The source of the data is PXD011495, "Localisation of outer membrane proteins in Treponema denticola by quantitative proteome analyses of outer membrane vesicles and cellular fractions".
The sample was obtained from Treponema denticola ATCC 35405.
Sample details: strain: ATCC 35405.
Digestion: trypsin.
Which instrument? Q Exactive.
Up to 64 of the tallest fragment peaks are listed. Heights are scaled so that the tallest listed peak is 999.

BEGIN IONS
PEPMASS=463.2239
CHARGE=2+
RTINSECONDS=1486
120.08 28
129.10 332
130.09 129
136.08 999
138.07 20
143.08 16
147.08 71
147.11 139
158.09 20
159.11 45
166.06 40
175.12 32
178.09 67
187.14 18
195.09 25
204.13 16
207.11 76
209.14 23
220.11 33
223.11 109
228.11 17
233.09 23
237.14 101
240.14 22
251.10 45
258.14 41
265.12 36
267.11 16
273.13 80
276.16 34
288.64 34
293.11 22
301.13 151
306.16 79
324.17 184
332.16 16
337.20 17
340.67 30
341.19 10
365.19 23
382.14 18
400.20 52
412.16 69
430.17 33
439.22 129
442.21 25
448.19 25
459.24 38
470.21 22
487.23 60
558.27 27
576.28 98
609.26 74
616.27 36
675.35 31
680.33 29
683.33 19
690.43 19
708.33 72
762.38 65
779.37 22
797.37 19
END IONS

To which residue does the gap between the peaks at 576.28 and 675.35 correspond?
The peaks are 99.07 apart, matching valine (V) with residue mass 99.07.

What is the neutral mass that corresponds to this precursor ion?
The calculation (m/z − 1.00728) × 2 returns 924.433 Da.

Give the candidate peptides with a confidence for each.
  YSVHYEK (confident, 99%)

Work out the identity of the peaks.
y1-H2O = 129.10; y1-NH3 = 130.09; imm(Y) = 136.08; y1 = 147.11; VH-CO internal = 209.14; a2 = 223.11; b2-H2O = 233.09; VH internal = 237.14; b2 = 251.10; y2-H2O = 258.14; YE-CO internal = 265.12; HY-CO internal = 273.13; y2 = 276.16; y4++ = 288.64; YE internal = 293.11; HY internal = 301.13; SVH-H2O internal = 306.16; SVH internal = 324.17; b3-H2O = 332.16; VHY internal = 400.20; HYE-H2O internal = 412.16; HYE internal = 430.17; y3 = 439.22; a4 = 459.24; b4 = 487.23; y4-H2O = 558.27; y4 = 576.28; y5 = 675.35; y6 = 762.38

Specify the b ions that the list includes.
b2 and b4.

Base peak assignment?
m/z 136.08 is identified as imm(Y), representing the immonium ion of tyrosine.

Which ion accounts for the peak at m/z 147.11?
m/z: 147.11 | Ion: y1 | Description: the last residue (K), charge 1+

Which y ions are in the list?
y1, y2, y3, y4, y5 and y6.